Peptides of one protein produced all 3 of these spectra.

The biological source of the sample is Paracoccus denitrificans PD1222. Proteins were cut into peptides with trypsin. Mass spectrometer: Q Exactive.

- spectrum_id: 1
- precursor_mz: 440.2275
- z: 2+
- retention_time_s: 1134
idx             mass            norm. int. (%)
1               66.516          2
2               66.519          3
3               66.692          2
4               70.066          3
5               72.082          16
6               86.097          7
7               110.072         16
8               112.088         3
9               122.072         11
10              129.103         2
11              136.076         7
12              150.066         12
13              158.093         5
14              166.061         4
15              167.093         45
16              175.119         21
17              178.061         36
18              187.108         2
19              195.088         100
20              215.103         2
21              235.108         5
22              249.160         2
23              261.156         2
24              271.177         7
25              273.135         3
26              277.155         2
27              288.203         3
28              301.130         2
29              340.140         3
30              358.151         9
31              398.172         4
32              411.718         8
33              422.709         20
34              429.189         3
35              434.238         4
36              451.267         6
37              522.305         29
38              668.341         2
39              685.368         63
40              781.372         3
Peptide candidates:
#1 GHYAYLR (confidence 99%)
Fragment assignments: L/I immonium at 86.097 | H immonium at 110.072 | R-NH3 immonium at 112.088 | Y immonium at 136.076 | y1-NH3 at 158.093 | a2 at 167.093 | y1 at 175.119 | b2 at 195.088 | internal YA at 235.108 | internal YL-CO at 249.160 | y2-NH3 at 271.177 | internal HY-CO at 273.135 | internal YL at 277.155 | y2 at 288.203 | internal HY at 301.130 | b3-H2O at 340.140 | b3 at 358.151 | internal YAY at 398.172 | y6++ at 411.718 | b4 at 429.189 | y3-NH3 at 434.238 | y3 at 451.267 | y4 at 522.305 | y5-NH3 at 668.341 | y5 at 685.368

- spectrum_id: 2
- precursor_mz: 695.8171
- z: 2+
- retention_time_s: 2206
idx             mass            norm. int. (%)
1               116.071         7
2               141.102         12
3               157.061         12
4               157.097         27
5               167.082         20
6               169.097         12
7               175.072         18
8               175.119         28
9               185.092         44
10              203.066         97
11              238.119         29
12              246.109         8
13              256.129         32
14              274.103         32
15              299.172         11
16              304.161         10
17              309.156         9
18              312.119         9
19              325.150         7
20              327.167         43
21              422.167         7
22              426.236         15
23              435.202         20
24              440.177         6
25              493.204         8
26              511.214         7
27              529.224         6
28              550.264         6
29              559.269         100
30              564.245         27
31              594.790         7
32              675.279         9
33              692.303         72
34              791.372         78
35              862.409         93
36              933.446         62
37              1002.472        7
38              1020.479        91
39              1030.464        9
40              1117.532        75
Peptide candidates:
#1 SDAPSAAVQEMER (confidence 99%)
Fragment assignments: internal AP-CO at 141.102 | internal PS-CO at 157.097 | internal PS-H2O at 167.082 | internal AP at 169.097 | a2 at 175.072 | y1 at 175.119 | internal PS at 185.092 | b2 at 203.066 | internal APS-H2O at 238.119 | a3 at 246.109 | internal APS at 256.129 | b3 at 274.103 | internal AVQ at 299.172 | y2 at 304.161 | internal APSA at 327.167 | internal PSAAV at 426.236 | y3 at 435.202 | b5-H2O at 440.177 | b6-H2O at 511.214 | b6 at 529.224 | y10-H2O++ at 550.264 | y10++ at 559.269 | y4 at 564.245 | y11++ at 594.790 | y5-NH3 at 675.279 | y5 at 692.303 | y6 at 791.372 | y7 at 862.409 | y8 at 933.446 | y9-H2O at 1002.472 | y9 at 1020.479 | y10 at 1117.532

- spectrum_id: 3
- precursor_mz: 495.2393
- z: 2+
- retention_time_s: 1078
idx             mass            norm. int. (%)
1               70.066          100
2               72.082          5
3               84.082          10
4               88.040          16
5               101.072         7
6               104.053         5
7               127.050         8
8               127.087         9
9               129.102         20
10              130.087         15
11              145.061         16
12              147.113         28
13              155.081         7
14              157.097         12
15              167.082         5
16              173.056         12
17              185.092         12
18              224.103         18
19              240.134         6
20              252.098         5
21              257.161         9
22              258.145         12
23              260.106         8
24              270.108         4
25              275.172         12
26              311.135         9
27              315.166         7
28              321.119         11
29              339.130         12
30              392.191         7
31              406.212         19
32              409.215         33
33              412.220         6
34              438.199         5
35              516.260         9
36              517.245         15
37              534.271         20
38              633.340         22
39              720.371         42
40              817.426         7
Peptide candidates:
#1 DGPSVQMQK (confidence 99%)
Fragment assignments: P immonium at 70.066 | V immonium at 72.082 | K-NH3 immonium at 84.082 | a1 at 88.040 | Q immonium at 101.072 | M immonium at 104.053 | internal GP-CO at 127.087 | y1-H2O at 129.102 | y1-NH3 at 130.087 | a2 at 145.061 | y1 at 147.113 | internal GP at 155.081 | internal PS-CO at 157.097 | internal PS-H2O at 167.082 | b2 at 173.056 | internal PS at 185.092 | b3-H2O at 252.098 | y2-H2O at 257.161 | y2-NH3 at 258.145 | internal QM at 260.106 | b3 at 270.108 | y2 at 275.172 | internal SVQ at 315.166 | b4-H2O at 339.130 | y3 at 406.212 | y7++ at 409.215 | internal PSVQ at 412.220 | b5-H2O at 438.199 | y4-H2O at 516.260 | y4-NH3 at 517.245 | y4 at 534.271 | y5 at 633.340 | y6 at 720.371 | y7 at 817.426

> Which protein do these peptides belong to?
Small ribosomal subunit protein bS6 (rpsF, A1B0F8).

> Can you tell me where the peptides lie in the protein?
GHYAYLR (58-64), SDAPSAAVQEMER (65-77), DGPSVQMQK (98-106).

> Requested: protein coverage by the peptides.
Sequence coverage: 29/131 residues, 22%.